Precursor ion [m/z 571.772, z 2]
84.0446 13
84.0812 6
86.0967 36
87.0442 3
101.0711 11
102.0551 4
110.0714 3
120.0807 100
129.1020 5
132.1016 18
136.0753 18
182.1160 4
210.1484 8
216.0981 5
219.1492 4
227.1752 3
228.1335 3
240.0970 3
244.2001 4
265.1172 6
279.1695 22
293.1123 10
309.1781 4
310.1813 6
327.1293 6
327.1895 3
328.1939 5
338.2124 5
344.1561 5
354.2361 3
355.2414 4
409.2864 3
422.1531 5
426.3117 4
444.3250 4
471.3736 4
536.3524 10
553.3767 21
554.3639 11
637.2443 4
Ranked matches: {"YEESQQVFL": "99%"}
PTMs: none
Monoisotopic mass: 1141.5292 Da
Intensity explained: 65%
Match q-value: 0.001
Protein: Protein strawberry notch homolog 2 (SBNO2, Q9Y2G9)
Location: 1019-1027
Species: Homo sapiens
Assigned peaks: y1 +L (132.1016) | y2 +F (279.1695) | b2 +YE (293.1123) | b3 +E (422.1531) | b5 +SQ (637.2443) | a2 (265.1172) | SQ internal (216.0981) | QV internal (228.1335) | SQQ internal (344.1561) | imm E-H2O (84.0446) | imm L/I (86.0967) | imm Q (101.0711) | imm E (102.0551) | imm F (120.0807) | imm Y (136.0753)

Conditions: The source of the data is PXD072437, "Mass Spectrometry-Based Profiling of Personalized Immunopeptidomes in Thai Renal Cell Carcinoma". Source organism: Homo sapiens. The sample: material: kidney tumour tissue; clinical group: renal cell carcinoma; extract: HLA class I immunopeptides (W6/32 immunoprecipitation); fraction: 3. Which protease was used? None; the peptides were measured undigested. The data come from Q Exactive HF.